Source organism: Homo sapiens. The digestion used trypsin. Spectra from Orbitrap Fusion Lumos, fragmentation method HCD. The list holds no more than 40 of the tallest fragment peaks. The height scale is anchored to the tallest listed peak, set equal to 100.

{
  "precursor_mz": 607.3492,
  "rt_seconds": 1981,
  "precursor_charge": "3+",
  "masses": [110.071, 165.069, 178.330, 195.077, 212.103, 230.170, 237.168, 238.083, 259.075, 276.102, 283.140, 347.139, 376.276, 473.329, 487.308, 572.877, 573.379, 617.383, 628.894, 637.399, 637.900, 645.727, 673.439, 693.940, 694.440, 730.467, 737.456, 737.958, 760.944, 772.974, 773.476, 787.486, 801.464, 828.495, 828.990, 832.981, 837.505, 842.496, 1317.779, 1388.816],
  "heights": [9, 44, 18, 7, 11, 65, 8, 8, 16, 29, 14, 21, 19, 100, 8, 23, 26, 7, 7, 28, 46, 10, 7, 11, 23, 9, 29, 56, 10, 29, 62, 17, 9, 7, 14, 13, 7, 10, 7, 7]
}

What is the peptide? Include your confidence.
M(+15.99)QASIEK(+229.16)GGSLPK(+229.16)
Est. probability: 99%

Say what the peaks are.
473.329 (y2), 230.170 (whole tag), 737.456 (y10^2+), 276.102 (b2), 772.974 (y11^2+), 637.399 (y8^2+), 573.379 (y7^2+ isotope), 572.877 (y7^2+), 347.139 (b3), 376.276 (y1), 787.486 (y6), 259.075 (b2-NH3), 283.140 (b3-CH4SO), 693.940 (y9^2+), 212.103 (b2-CH4SO), 730.467 (y5), 237.168 (y2^2+), 487.308 (int EK(+229.16)), 673.439 (y4), 828.495 (y12-NH3^2+)

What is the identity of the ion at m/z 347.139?
The signal at m/z 347.139 is annotated b3: the first 3 residues (MQA), charge 1+.

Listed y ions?
y1, y2, y4, y5, y6, y7, y8, y9, y10 and y11.

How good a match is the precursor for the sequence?
From the calculated m/z, 607.3499, an error of -1.2 ppm follows.

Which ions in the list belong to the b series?
b2 and b3.